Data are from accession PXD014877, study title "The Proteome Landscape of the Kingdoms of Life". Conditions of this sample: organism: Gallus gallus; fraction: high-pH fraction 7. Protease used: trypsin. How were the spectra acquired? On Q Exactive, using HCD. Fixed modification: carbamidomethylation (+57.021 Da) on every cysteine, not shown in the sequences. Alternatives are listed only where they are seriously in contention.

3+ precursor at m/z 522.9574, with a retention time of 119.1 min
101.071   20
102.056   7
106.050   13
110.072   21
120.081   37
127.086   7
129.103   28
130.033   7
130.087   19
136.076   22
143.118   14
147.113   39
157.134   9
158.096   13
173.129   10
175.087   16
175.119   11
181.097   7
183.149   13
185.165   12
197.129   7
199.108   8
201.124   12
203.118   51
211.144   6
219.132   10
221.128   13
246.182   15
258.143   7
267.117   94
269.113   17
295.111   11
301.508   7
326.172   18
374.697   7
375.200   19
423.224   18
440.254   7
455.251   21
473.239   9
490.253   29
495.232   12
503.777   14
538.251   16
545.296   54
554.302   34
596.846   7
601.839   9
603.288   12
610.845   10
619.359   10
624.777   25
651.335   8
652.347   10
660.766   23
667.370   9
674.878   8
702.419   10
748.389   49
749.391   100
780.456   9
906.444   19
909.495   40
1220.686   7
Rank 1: YLRPHLEPTLQLS 99%
Chemical formula: C72H115N19O20
Monoisotopic mass: 1565.8566 Da
Error: -4.0 ppm
Species: Gallus gallus
Measured neutral mass: 1565.850 Da
Matched peaks:
| m/z | ion |
|---|---|
| 101.071 | imm. Q |
| 102.056 | imm. E |
| 106.050 | y1+ |
| 110.072 | imm. H |
| 136.076 | imm. Y |
| 201.124 | y2-H2O+ |
| 219.132 | y2+ |
| 440.254 | int PTLQ |
| 455.251 | b7++ |
| 503.777 | b8++ |
| 545.296 | b9-H2O++ |
| 554.302 | b9++ |
| 601.839 | b10-H2O++ |
| 610.845 | b10++ |
| 667.370 | b5+ |
| 674.878 | b11++ |
| 780.456 | b6+ |
| 909.495 | b7+ |
| 1220.686 | b10+ |